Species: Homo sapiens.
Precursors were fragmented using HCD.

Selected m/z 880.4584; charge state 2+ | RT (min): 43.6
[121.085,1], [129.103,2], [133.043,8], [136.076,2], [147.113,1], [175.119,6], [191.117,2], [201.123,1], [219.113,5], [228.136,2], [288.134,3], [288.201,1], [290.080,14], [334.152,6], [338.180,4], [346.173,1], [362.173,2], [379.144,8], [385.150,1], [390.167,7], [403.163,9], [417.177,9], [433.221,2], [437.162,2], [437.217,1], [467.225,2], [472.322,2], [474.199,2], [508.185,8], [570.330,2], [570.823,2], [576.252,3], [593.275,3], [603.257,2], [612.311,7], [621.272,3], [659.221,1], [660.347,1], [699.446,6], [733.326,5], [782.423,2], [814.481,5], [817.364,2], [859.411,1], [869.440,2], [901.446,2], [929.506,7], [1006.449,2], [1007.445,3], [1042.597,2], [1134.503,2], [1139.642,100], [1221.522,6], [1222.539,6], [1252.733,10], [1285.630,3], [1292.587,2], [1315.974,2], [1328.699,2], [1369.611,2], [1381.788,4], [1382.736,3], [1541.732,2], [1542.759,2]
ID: AFC(+57.02)ELPLDDQVALLR (0.99)
Modifications: carbamidomethylation on C3; Elemental formula: C78H126N20O24S; Backbone bonds with an ion: 11 of 14; Stretches of unproven order: A1-F2, Q10-V11, A12-L13
Fragment ions:
[121.085,1] = ?, [129.103,2] = ?, [133.043,8] = immonium C(cam), [136.076,2] = ?, [147.113,1] = ?, [175.119,6] = y1, [191.117,2] = a2, [201.123,1] = ?, [219.113,5] = b2, [228.136,2] = internal-QV, [288.134,3] = ?, [288.201,1] = y2, [290.080,14] = internal-C(+57.02)E, [334.152,6] = ?, [338.180,4] = ?, [346.173,1] = ?, [362.173,2] = ?, [379.144,8] = b3, [385.150,1] = ?, [390.167,7] = ?, [403.163,9] = internal-C(+57.02)EL, [417.177,9] = ?, [433.221,2] = ?, [437.162,2] = ?, [437.217,1] = ?, [467.225,2] = ?, [472.322,2] = y4, [474.199,2] = ?, [508.185,8] = b4, [570.330,2] = y10²⁺, [570.823,2] = ?, [576.252,3] = ?, [593.275,3] = a5, [603.257,2] = b5-H2O, [612.311,7] = ?, [621.272,3] = b5, [659.221,1] = ?, [660.347,1] = ?, [699.446,6] = y6, [733.326,5] = ?, [782.423,2] = ?, [814.481,5] = y7, [817.364,2] = ?, [859.411,1] = ?, [869.440,2] = ?, [901.446,2] = ?, [929.506,7] = y8, [1006.449,2] = ?, [1007.445,3] = ?, [1042.597,2] = y9, [1134.503,2] = ?, [1139.642,100] = y10, [1221.522,6] = ?, [1222.539,6] = ?, [1252.733,10] = y11, [1285.630,3] = ?, [1292.587,2] = ?, [1315.974,2] = ?, [1328.699,2] = ?, [1369.611,2] = ?, [1381.788,4] = y12, [1382.736,3] = ?, [1541.732,2] = ?, [1542.759,2] = ?